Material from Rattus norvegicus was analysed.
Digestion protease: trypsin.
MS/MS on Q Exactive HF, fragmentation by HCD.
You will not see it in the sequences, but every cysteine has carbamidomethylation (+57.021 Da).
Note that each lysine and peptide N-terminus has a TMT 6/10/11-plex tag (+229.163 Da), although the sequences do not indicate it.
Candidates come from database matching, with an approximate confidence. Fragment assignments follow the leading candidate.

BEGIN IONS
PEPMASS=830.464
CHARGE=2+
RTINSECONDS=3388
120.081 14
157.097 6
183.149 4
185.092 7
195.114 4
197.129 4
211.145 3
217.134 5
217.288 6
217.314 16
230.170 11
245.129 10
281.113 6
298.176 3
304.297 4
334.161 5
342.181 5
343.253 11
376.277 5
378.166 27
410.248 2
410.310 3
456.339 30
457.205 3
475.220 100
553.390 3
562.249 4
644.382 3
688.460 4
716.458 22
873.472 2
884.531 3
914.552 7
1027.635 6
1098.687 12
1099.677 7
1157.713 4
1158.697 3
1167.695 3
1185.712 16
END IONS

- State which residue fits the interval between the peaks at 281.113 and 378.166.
  The interval measures 97.053 and matches proline (P), residue mass 97.053.

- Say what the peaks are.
  120.081 imm(F), 157.097 int. SP-CO, 183.149 int. LP-CO, 185.092 int. SP, 195.114 int. PP, 211.145 int. LP, 217.134 int. PF-CO, 230.170 intact tag, 245.129 int. PF, 281.113 y2, 342.181 int. PPF, 343.253 b1, 378.166 y3, 456.339 b2, 457.205 y4-H2O, 475.220 y4, 553.390 b3, 562.249 y5, 688.460 a4, 716.458 b4, 914.552 b6, 1027.635 b7, 1098.687 b8, 1157.713 a9, 1167.695 b9-H2O, 1185.712 b9

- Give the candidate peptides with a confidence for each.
  LLPYPTLASPPFD, probability 99%

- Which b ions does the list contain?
  b1, b2, b3, b4, b6, b7, b8 and b9.